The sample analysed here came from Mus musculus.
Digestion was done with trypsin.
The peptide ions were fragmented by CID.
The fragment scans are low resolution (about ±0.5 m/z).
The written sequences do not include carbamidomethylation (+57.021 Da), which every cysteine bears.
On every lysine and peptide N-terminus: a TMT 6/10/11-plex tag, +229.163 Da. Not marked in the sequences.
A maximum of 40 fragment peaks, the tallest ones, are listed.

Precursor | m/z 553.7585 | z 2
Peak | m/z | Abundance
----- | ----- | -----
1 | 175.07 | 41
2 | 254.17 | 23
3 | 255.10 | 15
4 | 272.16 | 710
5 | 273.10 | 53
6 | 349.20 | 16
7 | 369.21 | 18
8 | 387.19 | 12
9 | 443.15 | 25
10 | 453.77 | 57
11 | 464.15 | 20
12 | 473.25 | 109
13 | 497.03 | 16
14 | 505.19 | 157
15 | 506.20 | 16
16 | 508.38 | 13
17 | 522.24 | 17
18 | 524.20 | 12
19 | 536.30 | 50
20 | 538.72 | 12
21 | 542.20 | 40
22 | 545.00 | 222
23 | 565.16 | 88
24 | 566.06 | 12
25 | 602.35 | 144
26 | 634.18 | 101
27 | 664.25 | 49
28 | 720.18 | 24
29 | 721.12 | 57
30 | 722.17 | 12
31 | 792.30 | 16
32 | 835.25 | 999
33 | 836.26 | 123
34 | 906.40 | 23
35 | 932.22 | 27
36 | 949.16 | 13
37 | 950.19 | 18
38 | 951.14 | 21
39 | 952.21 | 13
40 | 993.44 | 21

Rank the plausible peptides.
CDESPNR
Chance of being right: 85%
Lower-ranked matches: CDESNPR 5%

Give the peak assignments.
272.16,y2-17
545.00,precursor-18^2+
505.19,b2
602.35,y5
473.25,y4
634.18,b3
721.12,b4
175.07,y1
932.22,b6
506.20,b2 13C
722.17,b4 13C

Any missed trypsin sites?
No missed sites.

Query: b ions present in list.
b2, b3, b4 and b6.